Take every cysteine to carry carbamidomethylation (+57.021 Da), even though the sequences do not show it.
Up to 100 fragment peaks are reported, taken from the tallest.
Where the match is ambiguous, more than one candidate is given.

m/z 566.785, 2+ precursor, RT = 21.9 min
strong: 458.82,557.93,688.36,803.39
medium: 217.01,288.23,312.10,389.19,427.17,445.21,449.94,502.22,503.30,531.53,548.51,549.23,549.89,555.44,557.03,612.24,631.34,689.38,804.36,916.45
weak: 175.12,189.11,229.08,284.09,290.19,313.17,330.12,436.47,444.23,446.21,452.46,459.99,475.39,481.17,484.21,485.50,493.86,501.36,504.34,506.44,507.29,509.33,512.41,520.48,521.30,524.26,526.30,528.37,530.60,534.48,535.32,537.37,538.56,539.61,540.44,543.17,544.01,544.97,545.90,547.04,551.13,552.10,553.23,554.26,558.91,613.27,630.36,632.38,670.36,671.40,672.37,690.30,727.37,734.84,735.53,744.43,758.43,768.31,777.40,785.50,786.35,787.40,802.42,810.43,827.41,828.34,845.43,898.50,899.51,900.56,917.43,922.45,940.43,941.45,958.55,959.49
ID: DTIN(+0.98)GQNTIR
Certainty: 0.98
Elemental formula: C45H77N15O19
Calculated monoisotopic mass: 1131.5520 Da
Backbone bonds with an ion: 8 of 9
Protein match: Lipoarabinomannan carrier protein LprG (lprG, P9WK45)
Neutral mass: 1131.555 Da
Residues whose order the peaks leave open: D1-T2
Interpreted peaks: 175.12 (y1), 288.23 (y2), 389.19 (y3), 503.30 (y4), 631.34 (y5), 688.36 (y6), 803.39 (y7), 916.45 (y8), 458.82 (y8 2+), 217.01 (b2), 330.12 (b3), 445.21 (b4), 502.22 (b5), 630.36 (b6), 845.43 (b8), 670.36 (y6-H2O), 786.35 (y7-NH3), 898.50 (y8-H2O), 449.94 (y8-H2O 2+), 312.10 (b3-H2O), 427.17 (b4-H2O), 484.21 (b5-H2O), 612.24 (b6-H2O), 727.37 (b7-NH3), 827.41 (b8-H2O), 940.43 (b9-H2O), 189.11 (a2), 557.93 (p-H2O 2+), 446.21 (b4 13C), 504.34 (y4 13C), 632.38 (y5 13C), 689.38 (y6 13C), 787.40 (y7-NH3 13C), 804.36 (y7 13C), 917.43 (y8 13C)

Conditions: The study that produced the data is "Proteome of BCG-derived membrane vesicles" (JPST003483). The biological source of the sample is Mycobacterium tuberculosis variant bovis BCG. Sample conditions: strain: BCG; material: membrane vesicles; extract: SDS-PAGE in-gel tryptic digest. Proteins were digested with trypsin. The peptides were measured on LTQ Orbitrap Velos Pro. MS2 resolution: low (0.5 m/z tolerance).